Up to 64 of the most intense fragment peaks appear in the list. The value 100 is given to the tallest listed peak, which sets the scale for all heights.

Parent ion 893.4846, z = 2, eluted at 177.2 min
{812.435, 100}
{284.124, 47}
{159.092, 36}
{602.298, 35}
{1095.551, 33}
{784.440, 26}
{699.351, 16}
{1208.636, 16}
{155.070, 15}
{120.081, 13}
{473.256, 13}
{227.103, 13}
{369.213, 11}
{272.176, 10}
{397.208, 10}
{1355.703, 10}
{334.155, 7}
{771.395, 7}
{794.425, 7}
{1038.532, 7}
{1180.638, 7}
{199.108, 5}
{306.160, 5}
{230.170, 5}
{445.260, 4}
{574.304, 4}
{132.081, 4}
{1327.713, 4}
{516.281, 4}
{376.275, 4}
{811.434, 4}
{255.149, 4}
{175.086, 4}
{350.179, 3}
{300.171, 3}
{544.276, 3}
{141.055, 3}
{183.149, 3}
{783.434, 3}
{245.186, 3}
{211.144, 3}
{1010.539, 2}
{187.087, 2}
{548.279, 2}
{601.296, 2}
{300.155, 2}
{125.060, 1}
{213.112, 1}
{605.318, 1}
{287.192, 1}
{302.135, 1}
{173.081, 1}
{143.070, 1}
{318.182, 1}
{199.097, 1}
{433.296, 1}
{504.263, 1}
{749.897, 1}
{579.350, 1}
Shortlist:
#1 [+229.1629]-GGEEPLPEGLFWLL	0.99
Calculated monoisotopic mass: 1784.9552 Da | Precursor error: -0.3 ppm | Matched intensity: 85% | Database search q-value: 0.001 | From protein: Citrate synthase, mitochondrial (CS, O75390) | Location: 110-123 | Taxon: Homo sapiens
Fragment assignments: y2 = 245.186, b1 = 287.192, b3 = 473.256, b4 = 602.298, b5 = 699.351, b6 = 812.435, b8 = 1038.532, b9 = 1095.551, b10 = 1208.636, b11 = 1355.703, b6-H2O = 794.425, a3 = 445.260, a4 = 574.304, a6 = 784.440, a8 = 1010.539, a10 = 1180.638, a11 = 1327.713, int PL-CO = 183.149, int EP-CO = 199.108, int PL = 211.144, int EP = 227.103, int WL-CO = 272.176, int PEG = 284.124, int EGL = 300.155, int WL = 300.171, int FW-CO = 306.160, int GLF = 318.182, int FW = 334.155, int LPEG = 397.208, int GLFW = 504.263, int PEGLF = 544.276, F immonium = 120.081, W immonium = 159.092, whole tag = 230.170

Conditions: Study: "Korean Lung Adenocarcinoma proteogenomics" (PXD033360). The sample material stems from Homo sapiens. Recorded for this sample: material: lung tissue; clinical group: never-smoker lung adenocarcinoma without EGFR or ALK alteration; extract: tryptic peptides, high-pH reversed-phase fraction, global proteome; fraction: 10. Protease used: trypsin. Peptides were fragmented with HCD and the spectra were recorded on Q Exactive.